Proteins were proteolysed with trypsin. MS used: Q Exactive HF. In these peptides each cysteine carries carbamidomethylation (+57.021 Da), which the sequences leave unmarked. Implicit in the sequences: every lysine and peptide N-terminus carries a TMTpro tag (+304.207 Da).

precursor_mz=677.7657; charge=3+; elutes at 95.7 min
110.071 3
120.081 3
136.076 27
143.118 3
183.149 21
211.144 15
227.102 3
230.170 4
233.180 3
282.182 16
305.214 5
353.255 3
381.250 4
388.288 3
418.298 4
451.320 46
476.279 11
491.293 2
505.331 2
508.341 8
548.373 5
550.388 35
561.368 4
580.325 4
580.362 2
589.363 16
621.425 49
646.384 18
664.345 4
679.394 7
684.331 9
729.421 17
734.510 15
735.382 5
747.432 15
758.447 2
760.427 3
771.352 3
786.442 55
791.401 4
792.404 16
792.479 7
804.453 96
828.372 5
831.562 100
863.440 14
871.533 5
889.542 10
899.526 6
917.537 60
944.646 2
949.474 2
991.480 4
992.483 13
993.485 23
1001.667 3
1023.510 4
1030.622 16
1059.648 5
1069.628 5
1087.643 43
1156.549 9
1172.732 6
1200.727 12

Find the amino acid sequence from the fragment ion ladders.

Neutral mass 2030.275 Da (precursor m/z 677.7657, 3+).

y-ion series, C-terminus onward, starting at 19.018 (water plus a proton):
y1 451.320: +432.302 = K(+304.21)
y2 550.388: +99.068 = V
y3 621.425: +71.037 = A
y4 734.510: +113.085 = L/I
y5 831.562: +97.052 = P
y6 944.646: +113.084 = L/I
y7 1001.667: +57.021 = G
MH+ exceeds the last y ion by 1029.62, corresponding to a gap (residues unknown)

Reading the b ions from the N-terminus, with a proton (1.007) as the start:
b2 476.279: +475.272 = possibly G + N, after taking off the terminal +304.21 (order not shown)
b3 589.363: +113.084 = L/I
b4 646.384: +57.021 = G
b5 747.432: +101.048 = T
b6 804.453: +57.021 = G
b7 917.537: +113.084 = L/I
b8 1030.622: +113.085 = L/I
b9 1087.643: +57.021 = G
b10 1200.727: +113.084 = L/I

Together the steps give <gap 475.272>LGTGLLGLPLAVK, with each open stretch written as its mass. L stands for leucine or isoleucine, which have the same mass.

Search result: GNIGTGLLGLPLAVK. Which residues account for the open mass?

Gap 475.272 -> (+304.21)-GN (475.272)
Total: 2030.275 Da calculated, 2030.275 Da from the precursor.

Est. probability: 99%
What each peak is: internal-LP-28 = 183.149 | internal-LP = 211.144 | internal-PLA = 282.182 | tag ion = 305.214 | internal-LGLP = 381.250 | y1 = 451.320 | b2 = 476.279 | y2 = 550.388 | a3 = 561.368 | b3 = 589.363 | y3 = 621.425 | b4 = 646.384 | b5-18 = 729.421 | y4 = 734.510 | b5 = 747.432 | b6-18 = 786.442 | b6 = 804.453 | y5 = 831.562 | a7 = 889.542 | b7-18 = 899.526 | b7 = 917.537 | y6 = 944.646 | y7 = 1001.667 | b8 = 1030.622 | a9 = 1059.648 | b9-18 = 1069.628 | b9 = 1087.643 | a10 = 1172.732 | b10 = 1200.727